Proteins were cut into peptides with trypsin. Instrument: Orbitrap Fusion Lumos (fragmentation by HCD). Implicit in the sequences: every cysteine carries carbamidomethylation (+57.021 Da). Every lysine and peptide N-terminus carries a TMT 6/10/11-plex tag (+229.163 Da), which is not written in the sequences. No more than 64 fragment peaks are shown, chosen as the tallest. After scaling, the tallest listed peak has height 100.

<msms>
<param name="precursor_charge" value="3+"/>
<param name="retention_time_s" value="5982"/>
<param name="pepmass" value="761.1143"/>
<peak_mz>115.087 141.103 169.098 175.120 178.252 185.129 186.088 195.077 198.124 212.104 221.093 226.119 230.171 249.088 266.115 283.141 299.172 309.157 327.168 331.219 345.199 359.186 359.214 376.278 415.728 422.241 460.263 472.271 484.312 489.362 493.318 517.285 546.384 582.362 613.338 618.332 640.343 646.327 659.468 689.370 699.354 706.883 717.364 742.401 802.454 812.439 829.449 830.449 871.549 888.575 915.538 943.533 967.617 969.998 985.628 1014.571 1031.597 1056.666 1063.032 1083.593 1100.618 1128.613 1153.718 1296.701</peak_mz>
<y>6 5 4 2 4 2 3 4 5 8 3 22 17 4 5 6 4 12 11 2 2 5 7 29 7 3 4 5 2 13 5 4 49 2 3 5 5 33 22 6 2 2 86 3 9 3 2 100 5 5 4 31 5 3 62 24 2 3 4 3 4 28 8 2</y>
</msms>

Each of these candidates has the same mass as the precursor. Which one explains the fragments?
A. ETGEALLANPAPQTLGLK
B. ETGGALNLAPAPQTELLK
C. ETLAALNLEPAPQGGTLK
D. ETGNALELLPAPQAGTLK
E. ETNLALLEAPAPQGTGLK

A. In terms of matched b and y ions, the counts are 19 for A, 5 for B, 4 for C, 5 for D and 5 for E.

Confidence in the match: 99%
Annotation: 141.103 int PA-CO, 169.098 int PA, 185.129 int AL, 186.088 int AN, 198.124 int PQ-CO, 212.104 int NP, 226.119 int PQ, 230.171 tag ion, 283.141 int ANP, 299.172 int LAN, 309.157 int PQT-H2O, 327.168 int PQT, 331.219 a1, 359.214 b1, 376.278 y1, 460.263 b2, 484.312 y7-H2O(2+), 489.362 y2, 493.318 y7(2+), 517.285 b3, 546.384 y3, 618.332 a4, 646.327 b4, 659.468 y4, 689.370 a5, 699.354 b5-H2O, 717.364 b5, 802.454 a6, 812.439 b6-H2O, 830.449 b6, 871.549 y6-NH3, 888.575 y6, 915.538 a7, 943.533 b7, 967.617 y7-H2O, 985.628 y7, 1014.571 b8, 1056.666 y8, 1100.618 a9, 1128.613 b9, 1153.718 y9, 1296.701 b11